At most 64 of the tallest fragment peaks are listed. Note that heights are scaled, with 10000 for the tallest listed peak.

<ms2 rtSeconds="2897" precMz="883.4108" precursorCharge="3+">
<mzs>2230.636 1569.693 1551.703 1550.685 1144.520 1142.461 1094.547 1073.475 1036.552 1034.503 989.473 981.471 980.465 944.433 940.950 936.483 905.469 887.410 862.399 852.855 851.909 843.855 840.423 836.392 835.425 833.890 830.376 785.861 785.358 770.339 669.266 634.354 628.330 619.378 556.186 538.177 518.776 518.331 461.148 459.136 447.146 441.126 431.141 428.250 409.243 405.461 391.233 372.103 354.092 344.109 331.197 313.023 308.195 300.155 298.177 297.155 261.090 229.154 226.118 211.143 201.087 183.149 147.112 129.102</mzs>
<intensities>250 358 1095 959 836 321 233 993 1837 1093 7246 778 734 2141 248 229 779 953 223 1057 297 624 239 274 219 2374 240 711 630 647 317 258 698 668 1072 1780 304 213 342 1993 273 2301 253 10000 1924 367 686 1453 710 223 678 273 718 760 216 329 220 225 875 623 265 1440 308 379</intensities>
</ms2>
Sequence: [Acetyl]-DSESPLPPLTPQAEAEGGSDAEPPSK - 0.99
Modifications: acetylation on the N-terminus | Chemical formula: C112H174N28O46 | Theoretical neutral mass: 2647.2137 Da | Precursor error: -1.2 ppm | Bond coverage: 13 of 25 | Source protein: Beta-taxilin (TXLNB, Q8N3L3) | Organism: Homo sapiens | Precursor neutral mass: 2647.211 Da | Order not fixed by the main ion series: D1-S4, P5-L6, P8-T10, P11-E14, S19-D20, A21-E22, P24-S25
Explained peaks: 129.10: y(1)-H2O, 147.11: y(1), 183.15: PL-CO internal, 201.09: AE internal, 211.14: PL internal, 226.12: PQ internal, 297.16: PQA internal, 298.18: SPL internal, 308.20: PLP internal, 331.20: y(3), 409.24: PPLT internal, 428.25: y(4), 461.15: b(4), 518.33: PLPPL internal, 619.38: PLPPLT internal, 628.33: y(6), 634.35: PPLTPQ internal, 785.36: y(16)^2, 785.86: y(16)^2 iso1, 830.38: y(8), 887.41: y(9), 940.95: y(19)^2, 944.43: y(10), 980.47: y(20)-H2O^2, 989.47: y(20)^2, 1073.48: y(11), 1094.55: y(22)^2, 1144.52: y(12), 1551.70: y(16)-H2O, 1569.69: y(16)

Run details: Species: Homo sapiens. Digested with trypsin. Fragmentation mode: HCD.